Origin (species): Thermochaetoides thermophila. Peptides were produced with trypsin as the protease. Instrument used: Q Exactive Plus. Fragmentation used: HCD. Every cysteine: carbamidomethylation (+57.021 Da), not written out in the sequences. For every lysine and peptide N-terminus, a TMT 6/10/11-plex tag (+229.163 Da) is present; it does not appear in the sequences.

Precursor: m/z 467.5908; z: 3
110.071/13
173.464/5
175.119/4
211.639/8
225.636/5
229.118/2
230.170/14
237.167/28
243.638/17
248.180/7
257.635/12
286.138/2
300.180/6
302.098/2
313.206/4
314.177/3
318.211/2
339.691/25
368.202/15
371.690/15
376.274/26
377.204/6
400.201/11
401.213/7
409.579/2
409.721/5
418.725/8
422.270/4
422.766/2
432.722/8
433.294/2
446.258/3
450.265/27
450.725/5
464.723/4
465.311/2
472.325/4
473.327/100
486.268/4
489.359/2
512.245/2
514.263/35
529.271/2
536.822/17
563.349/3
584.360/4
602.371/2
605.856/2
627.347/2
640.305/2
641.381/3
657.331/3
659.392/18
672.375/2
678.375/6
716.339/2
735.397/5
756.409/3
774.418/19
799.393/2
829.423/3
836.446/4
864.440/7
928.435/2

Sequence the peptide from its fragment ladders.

A neutral mass of 1399.751 Da follows from the precursor at m/z 467.5908 with charge 3+.

With water plus a proton (19.018) as the starting point, the y ladder from the C-terminus reads:
y1 376.274: +357.256 = K(+229.16)
y2 473.327: +97.053 = P
y3 602.371: +129.044 = E
y4 659.392: +57.021 = G
y5 774.418: +115.026 = D
Difference between MH+ and the last y ion: 626.34 = residues left unassigned

b ladder from the N-terminus, baseline proton = 1.007:
b1 377.204: +376.197 = M(+15.99) with the terminal +229.16
b2 514.263: +137.059 = H
b3 627.347: +113.084 = L/I
b5 799.393: +172.046 = a gap that fits D + G (order open)
b6 928.435: +129.042 = E
Spacing between the final b ion and MH+ minus water: 454.31 = a gap that fits K(+229.16) + P (order open)

Calculated mass 1399.754 Da; matched peptide M[+15.9949]HLDGEPK. The ladders do not distinguish L from I.

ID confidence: very strong, 99%
Explained peaks:
m/z 473.327: y2
m/z 514.263: b2
m/z 237.167: y2++
m/z 450.265: b2-CH4SO
m/z 376.274: y1
m/z 774.418: y5
m/z 659.392: y4
m/z 371.690: b4++
m/z 230.170: cleaved tag
m/z 110.071: immonium H
m/z 257.635: b2++
m/z 400.201: b5++
m/z 864.440: b6-CH4SO
m/z 678.375: b4-CH4SO
m/z 377.204: b1
m/z 735.397: b5-CH4SO
m/z 486.268: a2
m/z 464.723: b6++
m/z 584.360: y3-H2O
m/z 314.177: b3++
m/z 446.258: precursor-CH4SO+++
m/z 756.409: y5-H2O
m/z 563.349: b3-CH4SO
m/z 641.381: y4-H2O
m/z 928.435: b6
m/z 302.098: internal-DGE
m/z 602.371: y3
m/z 286.138: internal-LDG
m/z 229.118: internal-LD
m/z 799.393: b5
m/z 627.347: b3